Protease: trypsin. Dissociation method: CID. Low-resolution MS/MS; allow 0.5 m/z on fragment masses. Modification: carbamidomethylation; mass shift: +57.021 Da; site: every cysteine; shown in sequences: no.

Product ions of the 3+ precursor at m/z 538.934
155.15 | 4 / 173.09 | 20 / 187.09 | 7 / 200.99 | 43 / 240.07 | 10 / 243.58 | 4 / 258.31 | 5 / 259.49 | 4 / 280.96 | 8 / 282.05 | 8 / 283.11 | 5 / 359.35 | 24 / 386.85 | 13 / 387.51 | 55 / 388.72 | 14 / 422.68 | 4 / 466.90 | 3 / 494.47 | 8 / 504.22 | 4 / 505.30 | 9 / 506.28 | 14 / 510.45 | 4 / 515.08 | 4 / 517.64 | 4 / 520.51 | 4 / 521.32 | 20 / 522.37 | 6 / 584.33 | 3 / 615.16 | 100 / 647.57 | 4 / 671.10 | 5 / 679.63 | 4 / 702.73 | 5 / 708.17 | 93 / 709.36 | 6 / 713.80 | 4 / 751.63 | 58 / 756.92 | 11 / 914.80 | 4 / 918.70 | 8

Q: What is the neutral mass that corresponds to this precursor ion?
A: By the relation M = (m/z − 1.00728) × 3, M is 1613.780 Da.

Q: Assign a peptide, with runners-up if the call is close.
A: ISGEPAAATDHAFTAR [99%]

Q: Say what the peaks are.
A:
494.47,y4
702.73,y6
918.70,y8
615.16,y12²⁺
708.17,y14²⁺
751.63,y15²⁺
258.31,b3
387.51,b4
359.35,a4